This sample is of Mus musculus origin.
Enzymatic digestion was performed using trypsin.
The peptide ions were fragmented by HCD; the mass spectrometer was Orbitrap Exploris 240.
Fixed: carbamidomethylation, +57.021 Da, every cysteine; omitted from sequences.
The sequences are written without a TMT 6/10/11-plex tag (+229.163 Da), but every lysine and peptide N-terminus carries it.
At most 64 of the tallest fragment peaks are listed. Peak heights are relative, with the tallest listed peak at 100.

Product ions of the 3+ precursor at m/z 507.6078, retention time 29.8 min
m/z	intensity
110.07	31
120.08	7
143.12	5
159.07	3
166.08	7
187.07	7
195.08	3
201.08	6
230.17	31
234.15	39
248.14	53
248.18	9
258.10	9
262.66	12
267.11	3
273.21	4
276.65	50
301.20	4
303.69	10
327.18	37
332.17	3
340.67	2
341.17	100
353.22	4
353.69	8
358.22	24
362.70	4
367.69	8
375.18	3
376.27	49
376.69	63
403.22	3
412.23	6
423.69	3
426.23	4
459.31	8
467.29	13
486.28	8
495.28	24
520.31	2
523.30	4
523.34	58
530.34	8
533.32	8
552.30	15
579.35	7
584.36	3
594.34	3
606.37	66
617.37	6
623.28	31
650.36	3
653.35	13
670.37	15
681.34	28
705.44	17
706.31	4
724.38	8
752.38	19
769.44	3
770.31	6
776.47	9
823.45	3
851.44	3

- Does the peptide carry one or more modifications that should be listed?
  Yes, oxidation on M8.

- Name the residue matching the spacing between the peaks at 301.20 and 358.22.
  The gap equals 57.02 and corresponds to glycine (G), which has a residue mass of 57.02.

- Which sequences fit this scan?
  AGHGEAVM(ox)FK
Confidence: almost certain

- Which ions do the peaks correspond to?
  imm H at 110.07; imm F at 120.08; GE-CO internal at 159.07; GE internal at 187.07; GH internal at 195.08; EA internal at 201.08; cleaved tag at 230.17; b3^2+ at 248.14; GEA internal at 258.10; a1 at 273.21; b4^2+ at 276.65; b1 at 301.20; y3-NH3^2+ at 327.18; b5-H2O^2+ at 332.17; b5^2+ at 341.17; b2 at 358.22; b6-H2O^2+ at 367.69; y1 at 376.27; b6^2+ at 376.69; y5-NH3^2+ at 412.23; b7^2+ at 426.23; a3 at 467.29; b3 at 495.28; y2 at 523.34; b4 at 552.30; y3-CH4SO at 606.37; y3-NH3 at 653.35; y3 at 670.37; b5 at 681.34; y4-CH4SO at 705.44; a6 at 724.38; b6 at 752.38; y4 at 769.44; y5-CH4SO at 776.47; y5-NH3 at 823.45; b7 at 851.44

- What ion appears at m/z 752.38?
  That peak, m/z 752.38, is b6: the first 6 residues (AGHGEA), charge 1+.

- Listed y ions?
  y1, y2, y3 and y4.

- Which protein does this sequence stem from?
  Protein-arginine deiminase type-2 (Padi2, Q08642), residues 515 to 524.